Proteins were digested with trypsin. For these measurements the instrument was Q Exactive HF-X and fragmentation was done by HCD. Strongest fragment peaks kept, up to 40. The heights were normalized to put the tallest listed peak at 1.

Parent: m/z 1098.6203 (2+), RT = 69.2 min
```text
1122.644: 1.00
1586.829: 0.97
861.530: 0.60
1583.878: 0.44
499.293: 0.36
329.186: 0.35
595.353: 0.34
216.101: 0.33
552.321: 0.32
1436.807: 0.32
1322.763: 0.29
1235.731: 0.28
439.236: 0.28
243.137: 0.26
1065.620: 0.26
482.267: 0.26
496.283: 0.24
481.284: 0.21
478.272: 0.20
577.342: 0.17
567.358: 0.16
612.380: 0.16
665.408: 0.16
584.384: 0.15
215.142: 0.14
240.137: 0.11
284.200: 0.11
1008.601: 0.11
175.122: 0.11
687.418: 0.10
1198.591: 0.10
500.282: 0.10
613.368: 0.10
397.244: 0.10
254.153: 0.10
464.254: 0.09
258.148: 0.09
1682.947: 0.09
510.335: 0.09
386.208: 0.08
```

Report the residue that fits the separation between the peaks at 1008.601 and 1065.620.
Between the peaks lies a gap of 57.019, matching glycine (G), for which the residue mass is 57.021.

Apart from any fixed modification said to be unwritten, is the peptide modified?
None to report.

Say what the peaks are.
y1 +R (175.12), y3 +TY (439.24), y4 +L (552.32), y5 +I (665.41), y7 +PV (861.53), y8 +F (1008.60), y9 +G (1065.62), y10 +G (1122.64), y11 +I (1235.73), y12 +S (1322.76), y13 +N (1436.81), y14 +F (1583.88), y15 +V (1682.95), b2 +EL (243.14), b6 (613.37), b5-18 (496.28), b6-18 (595.35), a2 (215.14), int. GTV-18 (240.14), int. GTV (258.15), int. LIG (284.20), int. PVILTY (687.42)

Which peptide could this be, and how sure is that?
#1 ELIGTVFNSIGGFPVILTYR 99%

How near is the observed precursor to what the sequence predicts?
Taking 1098.6068 as the calculated m/z, the error equals +12.3 ppm.